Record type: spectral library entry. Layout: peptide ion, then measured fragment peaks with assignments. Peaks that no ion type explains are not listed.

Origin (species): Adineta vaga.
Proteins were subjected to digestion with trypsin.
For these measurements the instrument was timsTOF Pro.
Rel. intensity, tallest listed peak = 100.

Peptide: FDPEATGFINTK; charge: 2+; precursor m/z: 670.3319
1078.560, 12 y10 13C
1077.562, 9 y10
980.504, 17 y9
851.462, 40 y8
833.450, 6 y8-H2O
780.426, 30 y7
762.419, 4 y7-H2O
679.378, 21 y6
661.290, 3 b6
622.353, 8 y5
603.278, 6 int. PEATGF
597.296, 5 y11++ 13C
596.792, 4 y11++
560.237, 4 b5
539.284, 100 y10++
530.279, 10 y10-H2O++
489.201, 7 b4
475.291, 6 y4
471.192, 2 b4-H2O
457.278, 3 y4-H2O
413.169, 3 int. DPEA
399.190, 4 int. PEAT
362.202, 6 y3
345.176, 3 y3-NH3
342.130, 8 int. DPE
298.142, 2 int. PEA
263.103, 3 b2
261.159, 2 int. FI
227.101, 5 int. PE
ID confidence: 99%

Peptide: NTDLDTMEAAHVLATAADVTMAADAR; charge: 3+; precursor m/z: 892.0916
1376.688, 16 y14
1263.585, 14 y13
1230.079, 37 y24++
1221.073, 10 y24-H2O++
1193.563, 20 y12 13C
1192.553, 16 y12
1172.570, 16 y23++
1163.553, 10 y23-H2O++
1116.530, 39 y22++ 13C
1116.026, 18 y22++
1091.511, 19 y11
1059.017, 23 y21++ 13C
1058.523, 14 y21++
1020.476, 55 y10
1007.983, 12 y20++
991.403, 6 b9
973.399, 6 b9-H2O
949.442, 75 y9
942.970, 17 y19++ 13C
942.471, 12 y19++
920.933, 8 b18++
877.941, 6 y18++
854.907, 6 b17-NH3++
842.432, 8 y17++
834.413, 30 y8
818.898, 6 b16-H2O++
806.916, 8 y16++
798.412, 6 y16-NH3++
783.869, 18 b15-NH3++
783.370, 6 b15-H2O++
774.298, 8 b7-NH3
735.344, 100 y7
660.279, 8 b6
640.783, 11 b12-H2O++
634.296, 44 y6
632.298, 10 y13++
600.260, 10 b11++
591.252, 7 b11-H2O++
559.235, 33 b5
542.205, 10 b5-NH3
541.227, 10 b5-H2O
503.258, 31 y5
444.208, 32 b4
432.215, 15 y4
427.184, 7 b4-NH3
359.156, 14 int. TAAD
331.125, 37 b3
313.114, 15 b3-H2O
246.155, 13 y2
ID confidence: 99%